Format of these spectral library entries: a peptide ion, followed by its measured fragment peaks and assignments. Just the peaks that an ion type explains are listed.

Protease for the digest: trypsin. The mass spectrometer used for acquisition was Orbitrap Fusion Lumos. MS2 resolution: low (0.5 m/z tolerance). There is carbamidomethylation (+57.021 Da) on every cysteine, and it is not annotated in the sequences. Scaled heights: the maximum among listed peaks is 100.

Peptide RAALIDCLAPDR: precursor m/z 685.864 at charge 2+
129.2(10%) a1
157.2(14%) y1-H2O
175.2(100%) y1
211.2(9%) b2-NH3
366.2(9%) y6++
370.2(26%) y3-NH3
387.3(12%) y3
441.3(8%) y4-NH3
458.4(9%) y4
623.4(11%) b6-NH3
640.4(51%) b6
641.5(11%) b6 iso1
677.3(80%) prec-H2O++
731.4(47%) y6
783.5(28%) b7-NH3
800.5(11%) b7
846.5(12%) y7
956.6(9%) a9
984.6(25%) b9
1196.6(21%) b11
1214.7(11%) y11
How sure: 99%